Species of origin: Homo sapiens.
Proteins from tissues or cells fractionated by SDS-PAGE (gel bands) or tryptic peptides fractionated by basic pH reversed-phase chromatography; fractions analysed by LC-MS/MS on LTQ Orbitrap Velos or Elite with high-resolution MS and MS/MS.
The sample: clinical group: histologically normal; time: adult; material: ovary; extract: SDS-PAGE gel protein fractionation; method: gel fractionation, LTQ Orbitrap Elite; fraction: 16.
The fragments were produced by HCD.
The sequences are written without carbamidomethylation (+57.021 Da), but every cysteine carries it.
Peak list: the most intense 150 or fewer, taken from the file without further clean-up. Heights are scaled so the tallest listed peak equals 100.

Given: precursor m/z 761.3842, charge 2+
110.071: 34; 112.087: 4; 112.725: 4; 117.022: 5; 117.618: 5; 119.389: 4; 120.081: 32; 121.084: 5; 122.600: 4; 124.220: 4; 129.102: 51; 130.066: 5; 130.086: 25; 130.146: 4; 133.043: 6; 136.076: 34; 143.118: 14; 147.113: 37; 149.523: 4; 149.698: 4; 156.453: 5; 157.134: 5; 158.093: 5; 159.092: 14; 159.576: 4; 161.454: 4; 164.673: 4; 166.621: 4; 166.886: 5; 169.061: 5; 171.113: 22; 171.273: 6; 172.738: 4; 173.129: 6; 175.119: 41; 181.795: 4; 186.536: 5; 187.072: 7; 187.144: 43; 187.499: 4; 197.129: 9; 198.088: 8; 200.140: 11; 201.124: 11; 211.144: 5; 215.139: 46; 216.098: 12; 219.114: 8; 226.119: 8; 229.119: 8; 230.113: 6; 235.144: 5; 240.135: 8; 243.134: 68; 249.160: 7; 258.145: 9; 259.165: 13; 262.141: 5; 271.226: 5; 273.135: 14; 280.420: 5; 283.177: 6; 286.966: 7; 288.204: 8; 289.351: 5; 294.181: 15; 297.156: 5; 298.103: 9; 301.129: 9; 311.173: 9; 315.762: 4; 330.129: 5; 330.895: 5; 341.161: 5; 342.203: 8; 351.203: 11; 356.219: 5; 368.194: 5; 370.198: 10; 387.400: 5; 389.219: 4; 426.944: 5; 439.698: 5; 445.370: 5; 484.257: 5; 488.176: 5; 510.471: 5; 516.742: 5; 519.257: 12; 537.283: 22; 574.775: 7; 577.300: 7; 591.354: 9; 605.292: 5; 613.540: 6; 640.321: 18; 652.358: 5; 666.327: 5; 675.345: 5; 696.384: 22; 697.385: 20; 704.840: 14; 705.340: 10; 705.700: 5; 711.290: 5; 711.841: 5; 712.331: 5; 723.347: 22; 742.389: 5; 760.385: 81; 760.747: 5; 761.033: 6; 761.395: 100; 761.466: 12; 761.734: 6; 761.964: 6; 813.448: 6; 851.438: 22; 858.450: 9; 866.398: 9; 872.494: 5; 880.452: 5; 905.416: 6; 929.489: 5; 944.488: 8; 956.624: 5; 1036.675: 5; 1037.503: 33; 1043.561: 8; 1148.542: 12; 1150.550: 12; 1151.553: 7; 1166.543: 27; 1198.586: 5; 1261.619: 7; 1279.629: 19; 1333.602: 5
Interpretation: LELEGEKGEWGFK, 0.99
Elemental formula: C70H104N16O22 | Calculated mass: 1520.7511 Da | Precursor error: +1.8 ppm | Bond coverage: 11 of 12 | Order not fixed by the main ion series: G5-E6
Peaks accounted for: 147.113 y1 +K, 294.181 y2 +F, 351.203 y3 +G, 537.283 y4 +W, 666.327 y5 +E, 723.347 y6 +G, 851.438 y7 +K, 1037.503 y9 +GE, 519.257 y9^2, 1166.543 y10 +E, 1279.629 y11 +L, 640.321 y11^2, 704.840 y12^2 +E, 243.134 b2 +LE, 356.219 b3 +L, 129.102 y1-H2O, 130.086 y1-NH3, 1148.542 y10-H2O, 574.775 y10-H2O^2, 1261.619 y11-H2O, 215.139 a2, 120.081 immonium F, 159.092 immonium W, 121.084 immonium F 13C, 705.340 y12^2 13C